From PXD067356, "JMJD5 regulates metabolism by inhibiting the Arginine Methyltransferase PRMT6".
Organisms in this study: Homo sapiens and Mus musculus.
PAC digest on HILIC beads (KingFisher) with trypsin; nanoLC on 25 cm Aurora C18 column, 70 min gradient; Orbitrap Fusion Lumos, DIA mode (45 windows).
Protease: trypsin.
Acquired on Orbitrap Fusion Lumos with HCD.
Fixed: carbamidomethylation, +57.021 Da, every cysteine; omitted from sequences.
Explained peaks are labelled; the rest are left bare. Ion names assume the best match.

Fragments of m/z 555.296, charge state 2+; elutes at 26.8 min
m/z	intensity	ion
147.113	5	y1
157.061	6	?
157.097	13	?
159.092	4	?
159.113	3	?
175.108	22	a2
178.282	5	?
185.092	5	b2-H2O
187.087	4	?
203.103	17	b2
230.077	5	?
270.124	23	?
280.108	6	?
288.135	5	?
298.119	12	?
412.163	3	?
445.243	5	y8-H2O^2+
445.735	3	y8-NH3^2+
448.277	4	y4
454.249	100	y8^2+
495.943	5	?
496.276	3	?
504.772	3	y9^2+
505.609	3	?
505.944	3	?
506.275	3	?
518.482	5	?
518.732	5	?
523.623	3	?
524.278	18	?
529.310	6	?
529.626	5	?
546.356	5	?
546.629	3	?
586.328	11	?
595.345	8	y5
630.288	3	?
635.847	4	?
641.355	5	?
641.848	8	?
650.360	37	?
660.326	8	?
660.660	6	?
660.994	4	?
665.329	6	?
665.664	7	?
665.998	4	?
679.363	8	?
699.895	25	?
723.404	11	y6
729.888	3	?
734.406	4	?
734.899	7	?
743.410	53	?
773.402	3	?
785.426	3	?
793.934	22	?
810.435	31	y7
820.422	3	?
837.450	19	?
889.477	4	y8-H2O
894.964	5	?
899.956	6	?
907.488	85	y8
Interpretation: TTPSQFSTLK (99%)
Molecular formula: C49H80N12O17 | Theoretical neutral mass: 1108.5764 Da | Bonds covered: 7 of 9 | Measured neutral mass: 1108.577 Da | Order taken from the database: S7-L9